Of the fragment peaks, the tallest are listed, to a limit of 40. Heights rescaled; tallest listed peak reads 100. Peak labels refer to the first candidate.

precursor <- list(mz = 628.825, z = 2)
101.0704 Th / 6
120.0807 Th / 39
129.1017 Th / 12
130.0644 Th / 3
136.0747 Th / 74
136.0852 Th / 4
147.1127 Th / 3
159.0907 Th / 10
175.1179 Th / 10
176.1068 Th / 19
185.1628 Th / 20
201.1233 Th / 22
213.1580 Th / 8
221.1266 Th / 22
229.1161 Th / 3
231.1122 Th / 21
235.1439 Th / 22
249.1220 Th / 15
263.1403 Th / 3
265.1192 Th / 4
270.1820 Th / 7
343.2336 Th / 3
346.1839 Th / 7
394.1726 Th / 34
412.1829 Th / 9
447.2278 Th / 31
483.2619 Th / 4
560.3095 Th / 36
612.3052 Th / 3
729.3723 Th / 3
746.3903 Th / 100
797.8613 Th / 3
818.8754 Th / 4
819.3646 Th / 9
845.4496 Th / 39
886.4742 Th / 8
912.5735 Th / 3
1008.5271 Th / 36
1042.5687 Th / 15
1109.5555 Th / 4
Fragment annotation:
  175.1179 y1
  346.1839 y3
  447.2278 y4
  560.3095 y5
  746.3903 y6
  845.4496 y7
  1008.5271 y8
  1109.5555 y9
  249.1220 b2
  412.1829 b3
  729.3723 y6-NH3
  231.1122 b2-H2O
  394.1726 b3-H2O
  221.1266 a2
  120.0807 immonium F
  136.0747 immonium Y
  159.0907 immonium W
Proposed peptide: FTYVWLTNGR
Estimated confidence: secure
Other candidates: none
Modified residues: none; Molecular formula: C60H85N15O15; Share of listed intensity explained: 72%; Precursor neutral mass: 1255.635 Da

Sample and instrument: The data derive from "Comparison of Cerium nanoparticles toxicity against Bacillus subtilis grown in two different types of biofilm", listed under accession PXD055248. Derived from Bacillus subtilis. Experimental condition: strain: NCIB3610. Proteins were digested with trypsin. MS used: Q Exactive.